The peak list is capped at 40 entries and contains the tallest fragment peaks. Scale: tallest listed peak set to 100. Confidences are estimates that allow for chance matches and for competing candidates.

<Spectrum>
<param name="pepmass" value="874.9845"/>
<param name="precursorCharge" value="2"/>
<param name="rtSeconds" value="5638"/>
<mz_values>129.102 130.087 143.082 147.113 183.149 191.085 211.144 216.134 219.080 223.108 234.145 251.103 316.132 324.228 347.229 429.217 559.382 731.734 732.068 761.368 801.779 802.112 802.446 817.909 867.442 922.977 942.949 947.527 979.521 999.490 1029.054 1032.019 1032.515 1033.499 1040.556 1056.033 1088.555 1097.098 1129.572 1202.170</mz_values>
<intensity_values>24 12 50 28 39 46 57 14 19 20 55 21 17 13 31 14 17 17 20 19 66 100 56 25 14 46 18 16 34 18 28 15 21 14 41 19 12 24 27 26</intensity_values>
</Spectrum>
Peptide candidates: {"EMRSTVLSEPVLFLK": "about even"}
Neutral mass: 1747.954 Da
Labelled peaks:
mz,ion
147.113,y1
129.102,y1-H2O
1033.499,b9
130.087,y1-NH3

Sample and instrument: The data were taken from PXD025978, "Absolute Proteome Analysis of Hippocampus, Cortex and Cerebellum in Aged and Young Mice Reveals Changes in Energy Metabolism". Species: Mus musculus. Sample conditions: strain: C57BL/10J; extract: SDS lysate, MED FASP LysC and trypsin digest. The digest was prepared with trypsin. Instrument: Q Exactive HF; fragmentation: HCD.